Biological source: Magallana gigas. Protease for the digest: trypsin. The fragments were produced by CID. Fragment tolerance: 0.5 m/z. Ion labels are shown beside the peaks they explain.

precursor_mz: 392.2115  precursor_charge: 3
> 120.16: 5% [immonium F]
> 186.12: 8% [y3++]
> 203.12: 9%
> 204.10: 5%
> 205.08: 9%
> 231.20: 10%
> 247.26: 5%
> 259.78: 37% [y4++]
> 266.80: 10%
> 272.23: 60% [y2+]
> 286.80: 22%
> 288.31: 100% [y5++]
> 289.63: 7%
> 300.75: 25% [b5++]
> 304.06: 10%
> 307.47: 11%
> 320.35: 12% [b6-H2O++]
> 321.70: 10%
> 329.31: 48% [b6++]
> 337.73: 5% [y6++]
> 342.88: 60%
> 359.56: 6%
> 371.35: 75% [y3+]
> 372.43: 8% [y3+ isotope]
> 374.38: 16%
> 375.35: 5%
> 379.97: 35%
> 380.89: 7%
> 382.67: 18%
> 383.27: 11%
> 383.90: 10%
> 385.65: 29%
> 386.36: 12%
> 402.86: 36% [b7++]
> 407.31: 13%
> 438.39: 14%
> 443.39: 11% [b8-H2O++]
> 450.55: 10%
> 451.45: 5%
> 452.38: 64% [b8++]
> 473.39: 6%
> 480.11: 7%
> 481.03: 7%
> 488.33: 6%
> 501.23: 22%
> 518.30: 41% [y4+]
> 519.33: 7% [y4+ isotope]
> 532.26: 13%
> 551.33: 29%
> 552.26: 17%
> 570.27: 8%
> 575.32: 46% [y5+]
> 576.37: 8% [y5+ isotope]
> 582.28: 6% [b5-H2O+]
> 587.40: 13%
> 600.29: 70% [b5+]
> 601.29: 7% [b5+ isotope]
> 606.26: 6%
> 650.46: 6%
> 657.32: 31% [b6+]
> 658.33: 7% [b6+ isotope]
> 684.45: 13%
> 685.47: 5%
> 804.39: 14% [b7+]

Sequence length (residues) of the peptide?
Residues: 10.

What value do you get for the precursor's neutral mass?
Taking the proton mass 1.00728 off the m/z and then multiplying by 3 gives 1173.613 Da.

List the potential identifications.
{"KQEDVGFVPR": 0.99}

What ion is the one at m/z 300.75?
m/z 300.75 is identified as b5++, representing the first 5 residues (KQEDV), charge 2+.

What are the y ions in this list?
y2, y3, y4, y5 and y6.

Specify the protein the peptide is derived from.
Protein lap4 (CGI_10025025, K1QIL3), residues 519 to 528.

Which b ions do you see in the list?
b5, b6, b7 and b8.